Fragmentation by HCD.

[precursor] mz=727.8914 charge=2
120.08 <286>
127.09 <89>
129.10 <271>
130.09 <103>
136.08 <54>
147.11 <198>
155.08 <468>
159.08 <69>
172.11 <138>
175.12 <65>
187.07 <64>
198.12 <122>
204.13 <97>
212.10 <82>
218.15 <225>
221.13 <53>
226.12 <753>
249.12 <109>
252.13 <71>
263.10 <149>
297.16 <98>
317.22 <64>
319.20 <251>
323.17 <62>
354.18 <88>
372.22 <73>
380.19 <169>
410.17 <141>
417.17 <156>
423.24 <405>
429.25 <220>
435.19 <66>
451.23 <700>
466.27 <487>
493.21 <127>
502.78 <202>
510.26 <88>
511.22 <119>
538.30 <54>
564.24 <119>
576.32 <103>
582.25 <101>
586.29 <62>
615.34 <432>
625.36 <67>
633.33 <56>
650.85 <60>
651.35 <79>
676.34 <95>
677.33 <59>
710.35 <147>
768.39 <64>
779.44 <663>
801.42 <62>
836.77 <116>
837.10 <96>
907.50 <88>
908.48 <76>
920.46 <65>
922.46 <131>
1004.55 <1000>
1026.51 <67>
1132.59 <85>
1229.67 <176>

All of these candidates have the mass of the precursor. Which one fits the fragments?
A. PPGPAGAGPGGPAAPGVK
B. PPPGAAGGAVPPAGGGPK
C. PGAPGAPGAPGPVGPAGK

Answer: C
Compare the matched b and y ions: 3 for A, 4 for B and 19 for C.

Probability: 99%
Labelled peaks:
| m/z | ion |
|---|---|
| 127.09 | a2 |
| 129.10 | y1-H2O |
| 130.09 | y1-NH3 |
| 147.11 | y1 |
| 155.08 | b2 |
| 198.12 | a3 |
| 204.13 | y2 |
| 226.12 | b3 |
| 252.13 | int(PGP) |
| 297.16 | int(APGA) |
| 323.17 | b4 |
| 372.22 | y4 |
| 380.19 | b5 |
| 423.24 | a6 |
| 429.25 | y5 |
| 451.23 | b6 |
| 502.78 | y12++ |
| 538.30 | y13++ |
| 615.34 | y15++ |
| 625.36 | y7 |
| 650.85 | y16++ |
| 651.35 | y16++ isotope |
| 676.34 | b9 |
| 779.44 | y9 |
| 907.50 | y11 |
| 1004.55 | y12 |
| 1229.67 | y15 |